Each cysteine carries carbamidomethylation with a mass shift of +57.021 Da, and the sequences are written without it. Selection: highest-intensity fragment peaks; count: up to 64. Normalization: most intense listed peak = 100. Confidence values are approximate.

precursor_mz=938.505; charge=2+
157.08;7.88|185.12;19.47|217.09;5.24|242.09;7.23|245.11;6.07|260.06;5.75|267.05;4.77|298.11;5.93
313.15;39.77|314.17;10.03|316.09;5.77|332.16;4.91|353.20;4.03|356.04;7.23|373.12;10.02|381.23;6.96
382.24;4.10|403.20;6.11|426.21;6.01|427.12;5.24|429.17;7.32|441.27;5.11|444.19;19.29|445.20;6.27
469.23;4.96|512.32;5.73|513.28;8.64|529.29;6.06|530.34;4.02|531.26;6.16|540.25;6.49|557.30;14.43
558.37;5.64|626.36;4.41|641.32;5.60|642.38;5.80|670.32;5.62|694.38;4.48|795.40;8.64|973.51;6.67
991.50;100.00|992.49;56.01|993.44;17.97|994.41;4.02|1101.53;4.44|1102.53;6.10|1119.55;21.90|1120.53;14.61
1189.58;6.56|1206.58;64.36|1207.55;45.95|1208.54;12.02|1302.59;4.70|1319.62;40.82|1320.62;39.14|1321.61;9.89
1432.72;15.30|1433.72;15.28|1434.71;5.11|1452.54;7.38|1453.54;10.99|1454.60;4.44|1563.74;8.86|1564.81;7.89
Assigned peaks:
| m/z | ion |
|---|---|
| 332.16 | y2 |
| 403.20 | y3 |
| 531.26 | y4 |
| 694.38 | y5 |
| 795.40 | y6 |
| 991.50 | y8 |
| 1119.55 | y9 |
| 1206.58 | y10 |
| 1319.62 | y11 |
| 1432.72 | y12 |
| 1563.74 | y13 |
| 313.15 | b3 |
| 444.19 | b4 |
| 557.30 | b5 |
| 670.32 | b6 |
| 513.28 | y4-H2O |
| 973.51 | y8-H2O |
| 1101.53 | y9-H2O |
| 1102.53 | y9-NH3 |
| 1189.58 | y10-NH3 |
| 1302.59 | y11-NH3 |
| 426.21 | b4-H2O |
| 540.25 | b5-NH3 |
| 157.08 | a2 |
| 529.29 | a5 |
| 642.38 | a6 |
| 185.12 | y1 or b2 |
| 445.20 | b4 iso1 |
| 558.37 | b5 iso1 |
| 992.49 | y8 iso1 |
| 1120.53 | y9 iso1 |
| 1207.55 | y10 iso1 |
| 1320.62 | y11 iso1 |
| 1433.72 | y12 iso1 |
| 1564.81 | y13 iso1 |
Shortlist:
- ALQMLLSQPVTYQAFR[Label:13C(6)15N(4)] (99%)
Mods: a heavy SILAC label on R16 | Elemental formula: C79[13C]6H136N18[15N]4O23S | Monoisotopic mass: 1874.9952 Da | Protein's organism: Homo sapiens | Precursor neutral mass: 1874.995 Da | Residues the ladder does not order: A1-Q3, P9-V10, F15-R16

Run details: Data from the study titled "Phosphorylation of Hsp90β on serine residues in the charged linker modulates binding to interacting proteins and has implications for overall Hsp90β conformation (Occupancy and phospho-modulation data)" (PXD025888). Sample from Homo sapiens. MS used: Orbitrap Fusion. Fragment m/z values are accurate only to about 0.5.